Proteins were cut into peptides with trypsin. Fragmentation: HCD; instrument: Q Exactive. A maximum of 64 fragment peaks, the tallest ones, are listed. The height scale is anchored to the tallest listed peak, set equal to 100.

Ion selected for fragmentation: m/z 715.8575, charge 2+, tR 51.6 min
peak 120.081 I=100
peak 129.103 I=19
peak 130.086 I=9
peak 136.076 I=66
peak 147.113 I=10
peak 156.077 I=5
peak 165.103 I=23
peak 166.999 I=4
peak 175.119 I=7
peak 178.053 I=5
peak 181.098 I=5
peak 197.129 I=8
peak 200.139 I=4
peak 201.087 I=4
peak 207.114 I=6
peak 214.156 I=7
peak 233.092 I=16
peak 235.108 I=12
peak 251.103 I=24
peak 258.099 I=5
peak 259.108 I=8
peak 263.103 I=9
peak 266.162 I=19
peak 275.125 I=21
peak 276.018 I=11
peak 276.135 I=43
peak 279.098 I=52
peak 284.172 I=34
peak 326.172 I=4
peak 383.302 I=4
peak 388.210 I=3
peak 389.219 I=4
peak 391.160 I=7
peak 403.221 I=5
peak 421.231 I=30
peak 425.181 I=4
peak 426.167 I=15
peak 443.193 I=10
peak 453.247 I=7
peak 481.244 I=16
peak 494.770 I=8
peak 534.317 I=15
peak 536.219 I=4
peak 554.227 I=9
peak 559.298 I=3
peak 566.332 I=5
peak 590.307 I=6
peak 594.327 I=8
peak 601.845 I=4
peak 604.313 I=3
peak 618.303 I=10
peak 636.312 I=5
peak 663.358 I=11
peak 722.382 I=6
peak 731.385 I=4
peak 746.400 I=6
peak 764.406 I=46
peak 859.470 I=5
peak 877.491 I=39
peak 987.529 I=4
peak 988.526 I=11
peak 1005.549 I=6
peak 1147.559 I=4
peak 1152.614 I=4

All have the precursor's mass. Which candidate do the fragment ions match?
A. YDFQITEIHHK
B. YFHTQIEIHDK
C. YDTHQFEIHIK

Option A, YDFQITEIHHK. Compare the matched b and y ions: 12 for A, 1 for B and 3 for C.

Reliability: confident, 99%
Ions assigned: imm(F) (120.081), y1-H2O (129.103), y1-NH3 (130.086), imm(Y) (136.076), y1 (147.113), internal DF-CO (235.108), a2 (251.103), internal DF (263.103), y2-H2O (266.162), internal HH (275.125), internal FQ (276.135), b2 (279.098), y2 (284.172), internal IHH (388.210), internal FQI (389.219), internal DFQ (391.160), y3-H2O (403.221), y3 (421.231), b3 (426.167), internal TEIH (481.244), y8-NH3++ (494.770), y4 (534.317), b4-H2O (536.219), b4 (554.227), y5 (663.358), y6-H2O (746.400), y6 (764.406), y7 (877.491), y8-NH3 (988.526), y8 (1005.549), y9 (1152.614)